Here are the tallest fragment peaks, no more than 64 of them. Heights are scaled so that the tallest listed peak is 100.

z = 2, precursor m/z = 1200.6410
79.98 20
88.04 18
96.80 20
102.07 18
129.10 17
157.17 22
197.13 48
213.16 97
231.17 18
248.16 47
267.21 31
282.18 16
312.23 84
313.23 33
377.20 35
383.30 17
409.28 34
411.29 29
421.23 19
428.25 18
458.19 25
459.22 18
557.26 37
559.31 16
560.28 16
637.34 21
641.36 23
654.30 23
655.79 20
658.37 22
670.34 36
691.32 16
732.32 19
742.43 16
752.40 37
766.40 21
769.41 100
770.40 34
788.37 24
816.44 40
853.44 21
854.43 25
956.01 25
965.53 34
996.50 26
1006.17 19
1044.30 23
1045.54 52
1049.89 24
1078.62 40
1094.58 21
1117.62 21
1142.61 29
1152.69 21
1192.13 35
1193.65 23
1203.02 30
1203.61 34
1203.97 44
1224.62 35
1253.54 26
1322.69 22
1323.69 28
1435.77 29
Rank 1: VLVVDDQPVIVEQLSEFLETK, probability 0.99
Modified residues: none | Elemental formula: C109H178N24O36 | Mass error: -6.7 ppm | Explained intensity: 44% | Backbone bonds with an ion: 13 of 20 | Source protein: DNA-binding response regulator, LuxR family (PP_0574, Q88QC0) | Observed mass: 2399.267 Da
Assignments: {"y2": 248.16, "y3": 377.20, "y5": 637.34, "y6": 766.40, "y7": 853.44, "y9": 1094.58, "y11": 1322.69, "y12": 1435.77, "y14^2": 816.44, "b2": 213.16, "b3": 312.23, "b4": 411.29, "b6": 641.36, "b7": 769.41, "b9": 965.53, "b10": 1078.62, "y1-H2O": 129.10, "y20-NH3^2": 1142.61, "a4": 383.30, "precursor-NH3^2": 1192.13, "int. VDDQ": 458.19, "immonium D": 88.04, "y11 13C": 1323.69}

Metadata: The sample was taken from Pseudomonas putida KT2440. Cell pellet proteins extracted, quantified by BioRad DC assay, reduced, alkylated, trypsin digested; 20 ug peptides analysed on Agilent 1290 UHPLC coupled to 6550 iFunnel Q-TOF. The sample: strain: KT2440; material: cell pellet; time: 10 hours. Digest: trypsin. Source instrument: 6550 iFunnel Q-TOF LC/MS.